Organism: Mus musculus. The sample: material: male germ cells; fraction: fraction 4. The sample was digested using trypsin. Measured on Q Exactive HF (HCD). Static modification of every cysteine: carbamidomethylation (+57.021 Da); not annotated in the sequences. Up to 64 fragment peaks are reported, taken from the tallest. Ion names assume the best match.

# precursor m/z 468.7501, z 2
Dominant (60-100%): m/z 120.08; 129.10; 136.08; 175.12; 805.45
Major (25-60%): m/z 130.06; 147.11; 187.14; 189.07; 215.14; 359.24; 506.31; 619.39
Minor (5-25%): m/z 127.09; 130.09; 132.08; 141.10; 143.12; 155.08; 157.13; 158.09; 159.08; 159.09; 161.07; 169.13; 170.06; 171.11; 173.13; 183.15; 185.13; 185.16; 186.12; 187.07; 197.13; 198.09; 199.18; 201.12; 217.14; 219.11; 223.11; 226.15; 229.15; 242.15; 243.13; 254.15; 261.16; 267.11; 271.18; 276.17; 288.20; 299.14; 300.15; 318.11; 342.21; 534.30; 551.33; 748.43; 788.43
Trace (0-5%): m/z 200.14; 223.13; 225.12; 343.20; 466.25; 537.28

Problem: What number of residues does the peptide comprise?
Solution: Number of residues: 8.

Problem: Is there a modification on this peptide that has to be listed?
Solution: Nope.

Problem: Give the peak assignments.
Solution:
m/z 120.08: imm. F
m/z 157.13: int AL-CO
m/z 158.09: y1-NH3
m/z 159.08: int GE-CO
m/z 161.07: a2
m/z 175.12: y1
m/z 185.13: int AL
m/z 187.07: int GE
m/z 189.07: b2
m/z 215.14: int EL-CO
m/z 219.11: int FA
m/z 225.12: int EL-H2O
m/z 243.13: int EL
m/z 261.16: int LF
m/z 271.18: y2-NH3
m/z 288.20: y2
m/z 300.15: int GEL
m/z 318.11: b3
m/z 342.21: y3-NH3
m/z 359.24: y3
m/z 506.31: y4
m/z 619.39: y5
m/z 748.43: y6
m/z 788.43: y7-NH3
m/z 805.45: y7

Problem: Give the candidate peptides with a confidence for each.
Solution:
* MGELFALR (high, 99%)

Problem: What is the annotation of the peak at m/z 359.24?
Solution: Identity of m/z 359.24: y3 - the last 3 residues (ALR), charge 1+.

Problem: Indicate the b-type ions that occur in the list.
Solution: b2 and b3.

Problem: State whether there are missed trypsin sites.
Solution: There are none.